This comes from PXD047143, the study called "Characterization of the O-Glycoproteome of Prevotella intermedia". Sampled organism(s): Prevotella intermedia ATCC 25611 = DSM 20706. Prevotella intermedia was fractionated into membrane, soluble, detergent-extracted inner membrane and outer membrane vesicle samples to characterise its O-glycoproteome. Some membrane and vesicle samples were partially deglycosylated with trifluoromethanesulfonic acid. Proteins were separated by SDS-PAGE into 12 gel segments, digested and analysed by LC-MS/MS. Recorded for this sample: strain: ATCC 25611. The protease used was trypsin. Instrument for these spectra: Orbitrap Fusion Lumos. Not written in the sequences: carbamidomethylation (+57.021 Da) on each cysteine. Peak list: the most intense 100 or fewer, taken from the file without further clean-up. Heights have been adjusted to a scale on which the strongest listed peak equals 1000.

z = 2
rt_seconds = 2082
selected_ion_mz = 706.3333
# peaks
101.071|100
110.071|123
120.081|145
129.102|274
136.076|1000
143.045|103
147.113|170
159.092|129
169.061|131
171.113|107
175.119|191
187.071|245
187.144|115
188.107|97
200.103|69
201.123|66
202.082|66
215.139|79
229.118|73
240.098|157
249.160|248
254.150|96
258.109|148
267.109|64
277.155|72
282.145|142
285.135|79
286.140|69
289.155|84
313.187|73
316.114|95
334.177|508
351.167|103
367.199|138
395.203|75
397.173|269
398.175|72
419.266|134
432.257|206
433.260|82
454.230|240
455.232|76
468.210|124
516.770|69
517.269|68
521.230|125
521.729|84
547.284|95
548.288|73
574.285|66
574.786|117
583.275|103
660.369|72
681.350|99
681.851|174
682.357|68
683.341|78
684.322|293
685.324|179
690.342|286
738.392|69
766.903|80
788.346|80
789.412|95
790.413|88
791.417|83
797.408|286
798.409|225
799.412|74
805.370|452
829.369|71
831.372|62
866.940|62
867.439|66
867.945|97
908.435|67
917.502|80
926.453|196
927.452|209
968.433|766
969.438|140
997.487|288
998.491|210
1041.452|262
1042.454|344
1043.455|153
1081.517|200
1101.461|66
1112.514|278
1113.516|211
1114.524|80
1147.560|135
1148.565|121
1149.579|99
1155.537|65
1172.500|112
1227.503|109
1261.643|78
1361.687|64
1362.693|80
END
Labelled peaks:
147.113 → y1
367.199 → y3
454.230 → y4
583.275 → y5
684.322 → y6
797.408 → y7
926.453 → y8
997.487 → y9
1112.514 → y10
187.071 → b2
129.102 → y1-H2O
908.435 → y8-H2O
169.061 → b2-H2O
282.145 → b3-H2O
397.173 → b4-H2O
468.210 → b5-H2O
286.140 → int(GLD)
316.114 → int(DAE)
136.076 → imm(Y)
398.175 → b4-H2O+i
455.232 → y4+i
685.324 → y6+i
798.409 → y7+i
799.412 → y7+2i
927.452 → y8+i
998.491 → y9+i
1113.516 → y10+i
1114.524 → y10+2i
Best hit: EGLDAELTQ(deam)SGYK (prob. 0.99)
Modifications: deamidation on Q9 | Chemical formula: C60H94N14O25 | Calculated mass: 1410.6515 Da | Precursor mass error: +0.4 ppm